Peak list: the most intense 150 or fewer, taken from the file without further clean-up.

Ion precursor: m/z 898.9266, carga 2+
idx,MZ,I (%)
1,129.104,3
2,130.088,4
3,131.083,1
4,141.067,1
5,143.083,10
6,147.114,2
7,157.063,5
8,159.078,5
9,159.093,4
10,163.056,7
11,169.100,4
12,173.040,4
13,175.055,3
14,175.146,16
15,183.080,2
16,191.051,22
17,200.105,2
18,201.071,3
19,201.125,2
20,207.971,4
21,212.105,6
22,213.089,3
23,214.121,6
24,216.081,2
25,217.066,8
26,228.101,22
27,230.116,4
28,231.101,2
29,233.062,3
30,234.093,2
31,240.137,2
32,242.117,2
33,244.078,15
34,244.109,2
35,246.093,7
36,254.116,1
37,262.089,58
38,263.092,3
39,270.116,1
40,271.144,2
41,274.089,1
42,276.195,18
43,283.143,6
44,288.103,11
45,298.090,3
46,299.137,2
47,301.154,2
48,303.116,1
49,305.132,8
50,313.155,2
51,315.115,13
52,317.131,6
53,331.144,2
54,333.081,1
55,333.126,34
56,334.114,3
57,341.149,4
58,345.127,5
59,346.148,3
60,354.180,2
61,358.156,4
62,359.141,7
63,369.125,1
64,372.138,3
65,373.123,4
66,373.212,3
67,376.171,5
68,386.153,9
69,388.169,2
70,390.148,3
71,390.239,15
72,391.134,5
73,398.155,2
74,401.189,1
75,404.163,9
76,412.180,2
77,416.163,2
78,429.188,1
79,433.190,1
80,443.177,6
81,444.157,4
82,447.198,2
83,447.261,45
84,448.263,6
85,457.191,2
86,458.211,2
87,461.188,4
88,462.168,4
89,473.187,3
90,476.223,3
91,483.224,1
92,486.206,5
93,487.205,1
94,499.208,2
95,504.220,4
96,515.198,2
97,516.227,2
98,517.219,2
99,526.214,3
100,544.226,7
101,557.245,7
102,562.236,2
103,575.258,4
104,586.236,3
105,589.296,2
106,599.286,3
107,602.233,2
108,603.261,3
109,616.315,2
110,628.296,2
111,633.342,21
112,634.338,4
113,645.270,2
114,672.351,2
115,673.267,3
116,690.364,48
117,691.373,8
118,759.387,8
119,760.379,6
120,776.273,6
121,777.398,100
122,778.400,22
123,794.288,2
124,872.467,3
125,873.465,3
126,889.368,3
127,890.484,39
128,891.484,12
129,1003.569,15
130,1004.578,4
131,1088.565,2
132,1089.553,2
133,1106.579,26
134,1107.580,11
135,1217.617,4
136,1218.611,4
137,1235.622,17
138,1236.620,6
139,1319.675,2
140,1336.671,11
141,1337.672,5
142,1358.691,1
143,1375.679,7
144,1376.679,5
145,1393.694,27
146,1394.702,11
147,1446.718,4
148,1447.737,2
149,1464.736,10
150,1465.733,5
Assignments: none
Potential peptides: unassigned

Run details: The origin of the sample is Borreliella burgdorferi. Conditions of this sample: strain: B31; time: stationary phase; method: Q Exactive.